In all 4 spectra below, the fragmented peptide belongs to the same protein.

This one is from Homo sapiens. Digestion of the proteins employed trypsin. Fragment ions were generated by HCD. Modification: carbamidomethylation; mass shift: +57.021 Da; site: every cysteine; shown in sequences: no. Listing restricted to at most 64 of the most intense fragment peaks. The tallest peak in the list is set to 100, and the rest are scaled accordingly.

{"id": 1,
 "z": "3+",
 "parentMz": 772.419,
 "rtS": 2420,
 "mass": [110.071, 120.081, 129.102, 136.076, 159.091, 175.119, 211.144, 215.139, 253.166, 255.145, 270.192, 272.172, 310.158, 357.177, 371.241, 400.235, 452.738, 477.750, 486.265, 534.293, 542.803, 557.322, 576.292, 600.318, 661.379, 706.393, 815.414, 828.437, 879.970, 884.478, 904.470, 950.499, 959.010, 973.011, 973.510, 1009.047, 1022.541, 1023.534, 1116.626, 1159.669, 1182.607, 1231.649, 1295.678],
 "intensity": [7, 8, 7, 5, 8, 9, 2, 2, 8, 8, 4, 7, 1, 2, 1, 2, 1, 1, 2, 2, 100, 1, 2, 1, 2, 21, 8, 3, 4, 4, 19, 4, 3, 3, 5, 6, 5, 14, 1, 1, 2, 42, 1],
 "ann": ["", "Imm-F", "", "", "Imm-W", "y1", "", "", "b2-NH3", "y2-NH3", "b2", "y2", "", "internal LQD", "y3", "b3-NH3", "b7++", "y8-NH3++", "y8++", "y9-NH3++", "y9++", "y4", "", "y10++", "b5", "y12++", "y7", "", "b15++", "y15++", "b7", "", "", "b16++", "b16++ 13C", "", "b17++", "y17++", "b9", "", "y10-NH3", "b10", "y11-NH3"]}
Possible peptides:
  IRFMLQDVLDLRGSNWVPR 0.99

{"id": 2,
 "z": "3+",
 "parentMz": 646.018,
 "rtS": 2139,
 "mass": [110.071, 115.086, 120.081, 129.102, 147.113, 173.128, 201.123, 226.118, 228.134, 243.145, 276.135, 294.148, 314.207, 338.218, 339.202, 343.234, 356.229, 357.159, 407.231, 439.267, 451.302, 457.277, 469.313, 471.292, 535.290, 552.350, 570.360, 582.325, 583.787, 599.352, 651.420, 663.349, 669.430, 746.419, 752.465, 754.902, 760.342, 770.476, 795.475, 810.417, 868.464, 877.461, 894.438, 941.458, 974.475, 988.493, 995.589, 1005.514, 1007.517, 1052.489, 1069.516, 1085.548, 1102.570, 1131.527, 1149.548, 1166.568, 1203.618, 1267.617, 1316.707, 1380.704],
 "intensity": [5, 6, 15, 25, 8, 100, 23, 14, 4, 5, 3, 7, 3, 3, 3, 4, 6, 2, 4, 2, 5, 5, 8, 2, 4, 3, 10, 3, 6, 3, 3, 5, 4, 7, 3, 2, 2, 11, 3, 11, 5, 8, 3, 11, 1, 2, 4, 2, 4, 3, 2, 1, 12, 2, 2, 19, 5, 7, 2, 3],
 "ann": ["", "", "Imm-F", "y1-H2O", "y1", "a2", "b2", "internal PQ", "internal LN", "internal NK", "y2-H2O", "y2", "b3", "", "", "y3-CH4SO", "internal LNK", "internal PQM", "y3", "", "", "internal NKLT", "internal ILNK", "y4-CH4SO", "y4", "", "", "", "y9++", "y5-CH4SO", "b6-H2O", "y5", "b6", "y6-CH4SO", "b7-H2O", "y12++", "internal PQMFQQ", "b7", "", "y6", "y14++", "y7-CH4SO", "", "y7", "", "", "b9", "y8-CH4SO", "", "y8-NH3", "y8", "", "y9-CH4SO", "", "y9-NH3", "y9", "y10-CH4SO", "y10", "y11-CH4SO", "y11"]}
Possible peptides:
  SILNKLTPQMFQQLM(ox)K 0.99

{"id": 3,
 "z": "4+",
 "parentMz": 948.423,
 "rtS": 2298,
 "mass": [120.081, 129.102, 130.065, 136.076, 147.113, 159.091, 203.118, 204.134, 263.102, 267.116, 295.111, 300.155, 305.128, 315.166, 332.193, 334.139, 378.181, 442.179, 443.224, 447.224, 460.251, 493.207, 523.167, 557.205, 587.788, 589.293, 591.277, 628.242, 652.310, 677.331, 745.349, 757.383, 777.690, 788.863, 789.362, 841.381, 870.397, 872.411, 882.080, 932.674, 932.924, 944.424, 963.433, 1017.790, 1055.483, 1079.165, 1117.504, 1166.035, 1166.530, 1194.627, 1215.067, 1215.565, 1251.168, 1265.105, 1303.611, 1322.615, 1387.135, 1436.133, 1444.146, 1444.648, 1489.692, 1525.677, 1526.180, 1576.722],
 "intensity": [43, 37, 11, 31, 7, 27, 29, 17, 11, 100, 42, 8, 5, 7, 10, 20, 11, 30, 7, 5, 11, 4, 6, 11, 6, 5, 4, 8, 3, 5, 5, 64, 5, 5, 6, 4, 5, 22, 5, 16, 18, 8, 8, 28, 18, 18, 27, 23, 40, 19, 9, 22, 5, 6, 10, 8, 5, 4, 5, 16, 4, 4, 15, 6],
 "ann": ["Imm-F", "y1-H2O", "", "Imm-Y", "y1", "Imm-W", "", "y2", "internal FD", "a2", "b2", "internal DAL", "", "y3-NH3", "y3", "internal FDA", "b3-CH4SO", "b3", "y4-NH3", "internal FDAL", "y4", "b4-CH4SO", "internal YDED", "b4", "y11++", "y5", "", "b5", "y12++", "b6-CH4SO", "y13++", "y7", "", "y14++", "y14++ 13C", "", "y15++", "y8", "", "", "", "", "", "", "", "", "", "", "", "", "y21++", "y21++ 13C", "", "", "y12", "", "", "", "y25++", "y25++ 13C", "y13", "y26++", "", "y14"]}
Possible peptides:
  M(ox)FFDALYDEDVVKEDAFYSWESSKDPAEQQGK 0.99

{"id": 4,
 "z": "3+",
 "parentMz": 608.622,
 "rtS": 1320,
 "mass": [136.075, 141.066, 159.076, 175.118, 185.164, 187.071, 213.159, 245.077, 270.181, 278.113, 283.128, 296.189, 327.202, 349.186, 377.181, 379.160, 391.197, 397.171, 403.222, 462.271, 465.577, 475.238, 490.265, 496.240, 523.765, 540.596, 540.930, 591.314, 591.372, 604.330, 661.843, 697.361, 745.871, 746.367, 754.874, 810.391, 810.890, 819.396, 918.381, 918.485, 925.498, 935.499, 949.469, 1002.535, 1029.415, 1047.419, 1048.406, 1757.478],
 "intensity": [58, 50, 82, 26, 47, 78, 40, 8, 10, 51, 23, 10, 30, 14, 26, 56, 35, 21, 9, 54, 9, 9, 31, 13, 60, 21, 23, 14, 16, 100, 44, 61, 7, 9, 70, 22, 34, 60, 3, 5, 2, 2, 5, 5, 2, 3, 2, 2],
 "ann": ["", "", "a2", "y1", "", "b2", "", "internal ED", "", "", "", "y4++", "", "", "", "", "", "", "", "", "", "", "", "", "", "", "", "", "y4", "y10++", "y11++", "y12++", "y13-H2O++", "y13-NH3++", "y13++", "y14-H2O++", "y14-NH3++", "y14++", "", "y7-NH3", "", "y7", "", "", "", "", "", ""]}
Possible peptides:
  GEEDADGSKTQDLFRR 0.99

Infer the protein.
Eukaryotic translation initiation factor 4 gamma 1 (EIF4G1, Q04637).